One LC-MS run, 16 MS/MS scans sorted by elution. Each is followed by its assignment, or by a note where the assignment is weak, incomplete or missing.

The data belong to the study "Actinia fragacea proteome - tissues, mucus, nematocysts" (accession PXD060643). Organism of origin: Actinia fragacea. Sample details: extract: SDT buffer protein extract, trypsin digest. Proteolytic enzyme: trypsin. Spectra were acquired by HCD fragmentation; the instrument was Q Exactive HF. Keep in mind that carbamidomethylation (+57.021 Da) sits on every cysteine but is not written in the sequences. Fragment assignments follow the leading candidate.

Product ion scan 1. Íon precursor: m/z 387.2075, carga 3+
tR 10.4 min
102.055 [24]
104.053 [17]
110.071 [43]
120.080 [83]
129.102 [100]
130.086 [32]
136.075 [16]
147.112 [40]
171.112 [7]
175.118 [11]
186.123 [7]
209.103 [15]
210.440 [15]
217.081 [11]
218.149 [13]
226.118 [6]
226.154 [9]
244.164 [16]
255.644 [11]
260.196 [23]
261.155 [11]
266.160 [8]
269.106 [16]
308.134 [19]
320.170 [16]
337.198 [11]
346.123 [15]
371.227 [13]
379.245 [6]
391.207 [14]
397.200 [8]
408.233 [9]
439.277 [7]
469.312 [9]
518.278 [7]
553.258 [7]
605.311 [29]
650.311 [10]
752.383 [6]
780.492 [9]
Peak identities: y1 +K 147.112, y2 +I 260.196, y4 +EE 518.278, y5 +S 605.311, y6 +F 752.383, b3 +KAH 337.198, b4 +A 408.233, y1-H2O 129.102, y1-NH3 130.086, y3-H2O 371.227, b3-NH3 320.170, b4-NH3 391.207, internal-AH 209.103, internal-SE 217.081, internal-SEE 346.123, imm(E) 102.055, imm(H) 110.071, imm(F) 120.080
Candidates:
1. KAHAFSEEIK - 99%
Calculated mass: 1158.6033 Da
Matched intensity: 67%
Backbone bonds with an ion: 6 of 9
Observed mass: 1158.601 Da

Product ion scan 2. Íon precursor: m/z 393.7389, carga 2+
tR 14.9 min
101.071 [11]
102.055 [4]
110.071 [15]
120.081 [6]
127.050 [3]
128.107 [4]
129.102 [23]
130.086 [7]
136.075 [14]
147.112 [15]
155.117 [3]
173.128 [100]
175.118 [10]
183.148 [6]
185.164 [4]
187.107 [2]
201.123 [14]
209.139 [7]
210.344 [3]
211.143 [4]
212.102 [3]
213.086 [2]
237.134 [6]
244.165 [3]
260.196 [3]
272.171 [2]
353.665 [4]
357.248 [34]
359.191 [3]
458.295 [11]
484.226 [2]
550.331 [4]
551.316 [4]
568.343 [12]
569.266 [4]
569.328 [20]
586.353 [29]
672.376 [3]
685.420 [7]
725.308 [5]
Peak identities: y1 +K 147.112, y2 +I 260.196, y3 +P 357.248, y4 +T 458.295, y5 +Q 586.353, y6 +V 685.420, b2 +TV 201.123, y1-H2O 129.102, y1-NH3 130.086, y5-H2O 568.343, y5-NH3 569.328, a2 173.128, internal-PI-CO 183.148, internal-PI 211.143, imm(Q) 101.071
Candidates:
1. TVQTPIK - 99%
Calculated mass: 785.4647 Da
Matched intensity: 71%
Backbone bonds with an ion: 6 of 6
Observed mass: 785.463 Da

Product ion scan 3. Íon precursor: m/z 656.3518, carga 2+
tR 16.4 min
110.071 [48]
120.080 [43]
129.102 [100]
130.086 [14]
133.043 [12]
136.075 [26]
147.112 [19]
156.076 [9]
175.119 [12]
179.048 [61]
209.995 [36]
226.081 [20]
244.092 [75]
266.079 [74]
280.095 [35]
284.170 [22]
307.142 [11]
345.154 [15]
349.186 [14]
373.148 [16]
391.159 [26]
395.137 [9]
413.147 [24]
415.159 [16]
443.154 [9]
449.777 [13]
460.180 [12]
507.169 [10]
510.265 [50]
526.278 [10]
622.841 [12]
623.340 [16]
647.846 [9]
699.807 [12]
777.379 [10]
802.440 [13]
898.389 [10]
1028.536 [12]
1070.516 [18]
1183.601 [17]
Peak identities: y1 +K 147.112, y2 +H 284.170, y4 +PE 510.265, y9 1070.516, y10 +L 1183.601, b7 802.440, b9 +PE 1028.536, y1-H2O 129.102, y1-NH3 130.086, y7-NH3 777.379, p-NH3++ 647.846, imm(H) 110.071, imm(F) 120.080
Candidates:
1. KLFEQGVPEHK - 99%
Calculated mass: 1310.6983 Da
Matched intensity: 39%
Backbone bonds with an ion: 5 of 10
Observed mass: 1310.689 Da

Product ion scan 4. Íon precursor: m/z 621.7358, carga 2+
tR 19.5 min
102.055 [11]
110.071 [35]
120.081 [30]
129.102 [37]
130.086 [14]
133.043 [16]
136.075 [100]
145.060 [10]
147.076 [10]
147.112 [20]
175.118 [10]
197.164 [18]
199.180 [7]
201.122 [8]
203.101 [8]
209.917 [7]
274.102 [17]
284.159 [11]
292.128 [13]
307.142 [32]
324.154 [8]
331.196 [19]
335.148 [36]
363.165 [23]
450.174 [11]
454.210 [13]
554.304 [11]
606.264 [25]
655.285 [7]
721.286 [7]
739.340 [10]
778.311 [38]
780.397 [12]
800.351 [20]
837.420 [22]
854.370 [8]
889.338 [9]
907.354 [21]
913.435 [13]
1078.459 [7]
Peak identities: y1 +R 175.118, y2 +C 335.148, y3 +D 450.174, y5 +GV 606.264, y6 +D 721.286, y7 +G 778.311, y8 +E 907.354, y8-H2O 889.338, a2 145.060, imm(E) 102.055, imm(C(cam)) 133.043, imm(Y) 136.075
Candidates:
1. DGYEGDGVDCR - 99%
Calculated mass: 1241.4619 Da
Matched intensity: 40%
Backbone bonds with an ion: 7 of 10
Observed mass: 1241.457 Da
Likely also present: SGEMGPEGPAGPR (2+), giving b3 274.102, y6 554.304, y8 780.397, y9 837.420

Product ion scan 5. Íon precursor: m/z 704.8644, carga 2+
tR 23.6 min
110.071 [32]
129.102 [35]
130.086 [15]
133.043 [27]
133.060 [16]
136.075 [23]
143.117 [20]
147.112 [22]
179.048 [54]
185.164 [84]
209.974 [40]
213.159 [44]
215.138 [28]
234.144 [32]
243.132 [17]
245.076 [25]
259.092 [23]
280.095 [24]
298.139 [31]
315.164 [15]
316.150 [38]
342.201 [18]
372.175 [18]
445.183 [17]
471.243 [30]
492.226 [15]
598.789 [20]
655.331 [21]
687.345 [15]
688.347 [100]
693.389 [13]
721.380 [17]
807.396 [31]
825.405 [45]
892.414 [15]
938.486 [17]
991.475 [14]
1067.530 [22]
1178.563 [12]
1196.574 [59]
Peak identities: y1 +K 147.112, y2 +S 234.144, y4 +EE 492.226, y6 +PV 688.347, y7 +H 825.405, y8 +I 938.486, y9 +E 1067.530, y10 +E 1196.574, y10++ 598.789, y11++ +I 655.331, b2 +VI 213.159, b3 +E 342.201, b4 +E 471.243, b6 +IH 721.380, y1-H2O 129.102, y1-NH3 130.086, y7-H2O 807.396, y10-H2O 1178.563, a2 185.164, a6 693.389, internal-IE-CO 215.138, internal-IE 243.132, internal-EE 259.092, internal-IEE 372.175, imm(H) 110.071
Candidates:
1. VIEEIHPVEESK - 90%
Calculated mass: 1407.7246 Da
Matched intensity: 67%
Backbone bonds with an ion: 9 of 11
Observed mass: 1407.714 Da

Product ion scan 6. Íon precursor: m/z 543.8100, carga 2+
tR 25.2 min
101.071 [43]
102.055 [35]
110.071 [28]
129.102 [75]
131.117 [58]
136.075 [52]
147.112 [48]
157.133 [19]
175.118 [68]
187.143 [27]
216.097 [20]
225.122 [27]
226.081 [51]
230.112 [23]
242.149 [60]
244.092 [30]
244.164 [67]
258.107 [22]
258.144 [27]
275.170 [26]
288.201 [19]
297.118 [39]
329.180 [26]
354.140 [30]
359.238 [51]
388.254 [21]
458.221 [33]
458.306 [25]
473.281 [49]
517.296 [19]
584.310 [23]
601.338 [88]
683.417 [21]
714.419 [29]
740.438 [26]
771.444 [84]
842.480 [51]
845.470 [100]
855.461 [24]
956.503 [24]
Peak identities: y1 +K 147.112, y2 +Q 275.170, y3 +I 388.254, y4 +E 517.296, y7 +SLQ 845.470, b2 +IQ 242.149, b3 +S 329.180, y1-H2O 129.102, y2-NH3 258.144, y8-NH3 956.503, b2-NH3 225.122, internal-SLQE 458.221, imm(Q) 101.071, imm(E) 102.055
Candidates:
1. IQSLQEIQK - 99%
Calculated mass: 1085.6081 Da
Matched intensity: 35%
Backbone bonds with an ion: 6 of 8
Observed mass: 1085.605 Da

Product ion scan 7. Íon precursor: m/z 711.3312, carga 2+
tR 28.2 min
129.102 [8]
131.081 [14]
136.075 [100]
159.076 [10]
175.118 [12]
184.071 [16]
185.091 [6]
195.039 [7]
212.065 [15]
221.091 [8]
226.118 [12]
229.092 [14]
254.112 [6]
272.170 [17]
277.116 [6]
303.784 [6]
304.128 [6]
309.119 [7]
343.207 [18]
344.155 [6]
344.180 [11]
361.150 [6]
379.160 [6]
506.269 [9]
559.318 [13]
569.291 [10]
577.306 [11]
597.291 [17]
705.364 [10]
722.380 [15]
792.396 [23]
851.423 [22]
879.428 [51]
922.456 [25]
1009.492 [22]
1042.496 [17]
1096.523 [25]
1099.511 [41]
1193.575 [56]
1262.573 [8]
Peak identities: y1 +R 175.118, y5 559.318, y6 +Y 722.380, y7 +E 851.423, y8 +A 922.456, y9 +S 1009.492, y10 +S 1096.523, y11 +P 1193.575, y11++ 597.291, b2 +NN 229.092, b2-NH3 212.065, b3-NH3 309.119, internal-PS 185.091, imm(Y) 136.075
Candidates:
1. NNPSSAEYAEIAR - 90%
Calculated mass: 1420.6583 Da
Matched intensity: 50%
Backbone bonds with an ion: 8 of 12
Observed mass: 1420.648 Da
Likely also present: SAYGYSSQAYAPR (2+), giving b2 159.076, y2 272.170, y3 343.207, b4 379.160, y4 506.269, y5 577.306, y6 705.364, y7 792.396, y8 879.428, y9 1042.496, y10 1099.511, y11 1262.573

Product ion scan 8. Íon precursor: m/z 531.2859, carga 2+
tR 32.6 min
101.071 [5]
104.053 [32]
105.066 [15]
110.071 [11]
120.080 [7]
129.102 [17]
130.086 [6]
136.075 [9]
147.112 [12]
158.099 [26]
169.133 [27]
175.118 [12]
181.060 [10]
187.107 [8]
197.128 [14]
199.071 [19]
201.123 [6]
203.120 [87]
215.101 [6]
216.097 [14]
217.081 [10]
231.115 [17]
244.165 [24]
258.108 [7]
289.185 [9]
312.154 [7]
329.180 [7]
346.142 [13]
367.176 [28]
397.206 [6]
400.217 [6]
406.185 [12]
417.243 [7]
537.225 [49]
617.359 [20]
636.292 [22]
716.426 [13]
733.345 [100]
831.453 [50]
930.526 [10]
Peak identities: y1 +K 147.112, y3 +AA 289.185, y4 +Q 417.243, y6 +SL 617.359, y7 +V 716.426, y8 +D 831.453, y9 +V 930.526, b2 +MV 231.115, b3 +D 346.142, y1-H2O 129.102, y1-NH3 130.086, y2-NH3 201.123, y4-NH3 400.217, a2 203.120, internal-SLQ 329.180, imm(Q) 101.071, imm(M) 104.053
Candidates:
1. MVDVSLQAAK - 99%
Calculated mass: 1060.5587 Da
Matched intensity: 42%
Backbone bonds with an ion: 7 of 9
Observed mass: 1060.557 Da

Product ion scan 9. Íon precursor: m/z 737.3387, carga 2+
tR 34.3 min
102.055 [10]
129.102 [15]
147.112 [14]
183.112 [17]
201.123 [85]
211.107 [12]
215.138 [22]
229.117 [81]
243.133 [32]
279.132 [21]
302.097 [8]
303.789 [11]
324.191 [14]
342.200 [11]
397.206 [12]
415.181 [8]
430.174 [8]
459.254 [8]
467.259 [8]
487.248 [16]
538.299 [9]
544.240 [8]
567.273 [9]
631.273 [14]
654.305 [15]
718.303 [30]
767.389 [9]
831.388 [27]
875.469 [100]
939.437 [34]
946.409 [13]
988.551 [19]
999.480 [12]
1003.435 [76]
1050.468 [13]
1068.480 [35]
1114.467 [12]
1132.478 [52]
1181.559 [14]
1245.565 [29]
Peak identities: y1 +K 147.112, y3 +SY 397.206, y4 +M(ox) 544.240, y5 +S 631.273, y6 +S 718.303, y7 +L 831.388, y8 +D 946.409, y9 +G 1003.435, y10 +E 1132.478, y11 +I 1245.565, b2 +EV 229.117, b3 +I 342.200, y1-H2O 129.102, y5-CH4SO 567.273, y6-CH4SO 654.305, y7-CH4SO 767.389, y9-CH4SO 939.437, y10-CH4SO 1068.480, y10-H2O 1114.467, y11-CH4SO 1181.559, b2-H2O 211.107, b3-H2O 324.191, a1 102.055, a2 201.123, internal-IE-CO 215.138, internal-IE 243.133, internal-EGD 302.097, internal-IEGD 415.181
Candidates:
1. EVIEGDLSSM(ox)SYK - 99%
Calculated mass: 1472.6705 Da
Matched intensity: 74%
Backbone bonds with an ion: 10 of 12
Observed mass: 1472.663 Da

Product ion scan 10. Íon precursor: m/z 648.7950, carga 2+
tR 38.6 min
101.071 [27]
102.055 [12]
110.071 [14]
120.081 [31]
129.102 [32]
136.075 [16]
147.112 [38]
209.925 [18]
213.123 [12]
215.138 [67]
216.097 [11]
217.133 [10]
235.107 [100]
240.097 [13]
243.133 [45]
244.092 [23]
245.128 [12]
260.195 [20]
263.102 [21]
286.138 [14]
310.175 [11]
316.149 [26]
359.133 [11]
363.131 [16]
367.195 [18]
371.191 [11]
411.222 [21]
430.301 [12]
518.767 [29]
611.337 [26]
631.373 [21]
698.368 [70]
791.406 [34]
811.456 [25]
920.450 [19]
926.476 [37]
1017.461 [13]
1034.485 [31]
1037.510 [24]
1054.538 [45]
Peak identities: y1 +K 147.112, y2 +L 260.195, y4 +GI 430.301, y6 +SN 631.373, y7 +C 791.406, y8 +E 920.450, y9 +N 1034.485, b2 +DF 263.102, y1-H2O 129.102, y9-NH3 1017.461, b3-H2O 359.133, a2 235.107, imm(E) 102.055, imm(F) 120.081
Candidates:
1. DFNECSNGILK - 99%
Calculated mass: 1295.5816 Da
Matched intensity: 38%
Backbone bonds with an ion: 7 of 10
Observed mass: 1295.575 Da

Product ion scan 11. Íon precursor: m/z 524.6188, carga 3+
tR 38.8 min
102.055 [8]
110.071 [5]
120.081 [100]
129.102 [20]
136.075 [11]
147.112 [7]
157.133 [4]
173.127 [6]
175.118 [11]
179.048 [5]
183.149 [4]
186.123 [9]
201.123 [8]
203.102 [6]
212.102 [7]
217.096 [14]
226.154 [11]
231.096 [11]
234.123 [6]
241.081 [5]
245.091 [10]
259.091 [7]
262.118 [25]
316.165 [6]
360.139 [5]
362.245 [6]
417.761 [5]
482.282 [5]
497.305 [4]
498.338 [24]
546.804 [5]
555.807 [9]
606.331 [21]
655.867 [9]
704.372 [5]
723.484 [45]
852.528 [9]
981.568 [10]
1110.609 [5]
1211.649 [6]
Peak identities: y1 +R 175.118, y4 +PLI 498.338, y6 +PK 723.484, y6++ 362.245, y7 +E 852.528, y8 +E 981.568, y9 +E 1110.609, y9++ 555.807, y10 +T 1211.649, y10++ 606.331, y11++ +V 655.867, b2 +FN 262.118, y7-H2O++ 417.761, y8-H2O++ 482.282, y9-H2O++ 546.804, y12-NH3++ 704.372, b2-NH3 245.091, a2 234.123, internal-VT-CO 173.127, internal-VT 201.123, internal-TE-CO 203.102, internal-PK 226.154, internal-TE 231.096, internal-EE-H2O 241.081, internal-EE 259.091, internal-TEE 360.139, imm(E) 102.055, imm(F) 120.081
Candidates:
1. FNVTEEEPKPLIR - 99%
Calculated mass: 1570.8355 Da
Matched intensity: 80%
Backbone bonds with an ion: 8 of 12
Observed mass: 1570.835 Da

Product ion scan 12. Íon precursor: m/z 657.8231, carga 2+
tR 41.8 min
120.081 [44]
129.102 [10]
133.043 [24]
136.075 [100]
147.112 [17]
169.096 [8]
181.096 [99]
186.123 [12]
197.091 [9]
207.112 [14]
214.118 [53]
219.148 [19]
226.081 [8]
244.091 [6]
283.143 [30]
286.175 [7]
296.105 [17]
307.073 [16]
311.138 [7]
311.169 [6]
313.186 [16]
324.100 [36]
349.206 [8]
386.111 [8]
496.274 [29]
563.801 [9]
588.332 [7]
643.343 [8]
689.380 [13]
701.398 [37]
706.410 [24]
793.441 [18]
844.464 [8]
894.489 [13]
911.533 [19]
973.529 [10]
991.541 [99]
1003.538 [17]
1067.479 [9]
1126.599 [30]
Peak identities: y1 +K 147.112, y3 +TT 349.206, y4 +F 496.274, y6 +PL 706.410, y7 +S 793.441, y8 +T 894.489, y9 +P 991.541, b2 +YC 324.100, b9 1067.479, y1-H2O 129.102, y6-NH3 689.380, y9-H2O 973.529, a2 296.105, internal-PTSPLF 643.343, imm(F) 120.081, imm(C(cam)) 133.043, imm(Y) 136.075
Candidates:
1. YCPTSPLFTTK - 99%
Calculated mass: 1313.6326 Da
Matched intensity: 52%
Backbone bonds with an ion: 8 of 10
Observed mass: 1313.632 Da

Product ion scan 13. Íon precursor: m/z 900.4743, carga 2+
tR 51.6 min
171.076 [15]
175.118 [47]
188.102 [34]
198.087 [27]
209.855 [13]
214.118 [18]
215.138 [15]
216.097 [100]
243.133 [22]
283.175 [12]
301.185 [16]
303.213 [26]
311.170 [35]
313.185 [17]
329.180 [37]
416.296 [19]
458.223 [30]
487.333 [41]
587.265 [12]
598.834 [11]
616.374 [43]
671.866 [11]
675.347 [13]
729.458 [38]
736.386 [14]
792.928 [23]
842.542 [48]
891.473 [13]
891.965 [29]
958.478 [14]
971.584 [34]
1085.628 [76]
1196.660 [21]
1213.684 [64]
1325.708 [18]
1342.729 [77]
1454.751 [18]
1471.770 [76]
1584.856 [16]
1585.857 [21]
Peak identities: y1 +R 175.118, y2 +K 303.213, y3 +L 416.296, y4 +A 487.333, y5 +E 616.374, y6 +L 729.458, y7 +L 842.542, y8 +E 971.584, y9 +N 1085.628, y10 +Q 1213.684, y11 +E 1342.729, y11++ 671.866, y12 +E 1471.770, y12++ 736.386, y13 +L 1584.856, y13++ 792.928, b2 +NT 216.097, b3 +L 329.180, b4 +E 458.223, b5 +E 587.265, y10-NH3 1196.660, y10-NH3++ 598.834, y11-NH3 1325.708, y12-NH3 1454.751, b2-H2O 198.087, b3-H2O 311.170, a2 188.102, a3 301.185, p-H2O++ 891.473, p-NH3++ 891.965, internal-TL 215.138, internal-LE 243.133, y13 isotope 1585.857
Candidates:
1. NTLEEQNELLEALKR - 99%
Calculated mass: 1798.9425 Da
Matched intensity: 92%
Backbone bonds with an ion: 13 of 14
Observed mass: 1798.934 Da

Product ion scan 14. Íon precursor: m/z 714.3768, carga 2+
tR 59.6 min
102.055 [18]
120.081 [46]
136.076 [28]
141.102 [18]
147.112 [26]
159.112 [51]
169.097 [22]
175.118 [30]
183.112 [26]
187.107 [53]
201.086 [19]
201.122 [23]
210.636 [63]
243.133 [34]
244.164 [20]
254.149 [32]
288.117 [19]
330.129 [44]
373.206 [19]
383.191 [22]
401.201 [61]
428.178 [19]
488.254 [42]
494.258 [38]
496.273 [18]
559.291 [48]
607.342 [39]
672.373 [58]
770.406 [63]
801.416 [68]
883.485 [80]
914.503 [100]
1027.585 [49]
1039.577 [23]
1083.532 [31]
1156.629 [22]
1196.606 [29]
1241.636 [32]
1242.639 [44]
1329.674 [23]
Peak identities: y1 +K 147.112, y4 +EAF 494.258, y5 +I 607.342, y6 +Y 770.406, y7 +L 883.485, y9 +GV 1039.577, y11 +SD 1241.636, b2 +VS 187.107, b2-H2O 169.097, b5-H2O 428.178, a2 159.112, imm(E) 102.055, imm(F) 120.081, imm(Y) 136.076, y11 isotope 1242.639
Candidates:
1. VSSDGVLYIEAFK - 90%
Calculated mass: 1426.7344 Da
Matched intensity: 39%
Backbone bonds with an ion: 7 of 12
Observed mass: 1426.739 Da

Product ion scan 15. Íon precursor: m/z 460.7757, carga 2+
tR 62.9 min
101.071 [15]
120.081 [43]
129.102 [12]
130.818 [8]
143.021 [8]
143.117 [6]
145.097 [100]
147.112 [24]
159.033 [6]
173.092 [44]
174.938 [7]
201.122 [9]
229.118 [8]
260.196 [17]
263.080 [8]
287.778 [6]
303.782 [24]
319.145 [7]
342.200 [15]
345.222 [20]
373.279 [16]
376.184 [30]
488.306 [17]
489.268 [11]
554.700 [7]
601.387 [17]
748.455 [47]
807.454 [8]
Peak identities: y1 +K 147.112, y2 +L 260.196, y3 +L 373.279, y4 +D 488.306, y5 +L 601.387, y6 +F 748.455, b2 +TA 173.092, y1-H2O 129.102, a2 145.097, internal-LD-CO 201.122, internal-LD 229.118, internal-LDL 342.200, internal-FLD 376.184, internal-FLDL 489.268, imm(F) 120.081
Candidates:
1. TAFLDLLK - 99%
Calculated mass: 919.5379 Da
Matched intensity: 76%
Backbone bonds with an ion: 6 of 7
Observed mass: 919.537 Da

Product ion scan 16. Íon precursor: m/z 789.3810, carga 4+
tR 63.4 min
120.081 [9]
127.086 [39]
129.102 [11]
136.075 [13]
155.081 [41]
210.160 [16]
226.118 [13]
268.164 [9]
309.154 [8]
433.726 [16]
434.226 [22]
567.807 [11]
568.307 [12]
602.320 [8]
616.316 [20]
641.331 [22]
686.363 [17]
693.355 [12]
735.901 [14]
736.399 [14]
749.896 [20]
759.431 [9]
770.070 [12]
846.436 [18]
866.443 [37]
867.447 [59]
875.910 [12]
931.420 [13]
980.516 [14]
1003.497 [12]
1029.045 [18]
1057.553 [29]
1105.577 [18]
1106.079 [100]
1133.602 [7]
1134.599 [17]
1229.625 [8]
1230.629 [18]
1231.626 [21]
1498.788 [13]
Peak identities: y7 759.431, y9 +ED 1003.497, y11 +EV 1231.626, y11++ 616.316, y15++ 875.910, y1-H2O 129.102, y16-NH3++ 931.420, imm(F) 120.081, imm(Y) 136.075
Candidates:
1. LKNLEADYDTLQENFEEVEDGKADIQK - 60%
2. another sequence or form - 40%
Observed mass: 3153.495 Da